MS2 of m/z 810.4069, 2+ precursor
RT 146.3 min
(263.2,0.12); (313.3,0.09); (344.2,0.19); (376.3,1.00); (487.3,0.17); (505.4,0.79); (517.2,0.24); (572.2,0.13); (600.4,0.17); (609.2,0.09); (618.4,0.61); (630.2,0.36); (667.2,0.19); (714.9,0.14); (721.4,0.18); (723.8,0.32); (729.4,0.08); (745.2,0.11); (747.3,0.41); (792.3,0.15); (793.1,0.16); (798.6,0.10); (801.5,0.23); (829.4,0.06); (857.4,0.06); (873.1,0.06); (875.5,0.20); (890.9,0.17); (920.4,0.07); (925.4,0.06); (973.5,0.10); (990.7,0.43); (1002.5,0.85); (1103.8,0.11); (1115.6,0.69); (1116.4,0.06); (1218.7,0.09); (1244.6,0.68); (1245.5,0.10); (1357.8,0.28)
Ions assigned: y1+ = 376.3, y2-H2O+ = 487.3, y2+ = 505.4, b4+ = 517.2, y3-H2O+ = 600.4, y3+ = 618.4, b5+ = 630.2, y9++ = 667.2, y10-H2O++ = 714.9, y10++ = 723.8, y4-H2O+ = 729.4, b6+ = 745.2, y4+ = 747.3, parent-H2O++ = 801.5, y5-H2O+ = 857.4, y5+ = 875.5, y6-NH3+ = 973.5, y6+ = 990.7, b8+ = 1002.5, y7+ = 1103.8, b9+ = 1115.6, y8+ = 1218.7, b10+ = 1244.6, b10+ isotope = 1245.5
Call: [Acetyl]-MIDDLDQELEK[TMT6plex]
Assignment confidence: 99%
Alternatives: none close
Modifications: acetylation on the N-terminus and a TMT 6/10/11-plex tag on K11 | Share of listed intensity explained: 80% | Backbone bonds with an ion: 10 of 10 | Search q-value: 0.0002 | Organism: Paratrimastix pyriformis | Precursor neutral mass: 1618.799 Da | Order not shown by the fragments: none

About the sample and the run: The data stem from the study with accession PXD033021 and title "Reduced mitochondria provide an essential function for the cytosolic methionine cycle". Sample: Paratrimastix pyriformis. Recorded for this sample: material: cells; tmt channels: differential centrifugation subcellular fractions (LOPIT). The digestion used trypsin. Data were collected with CID fragmentation on Orbitrap Fusion. Fragments were measured at unit resolution, so match them within 0.5 m/z.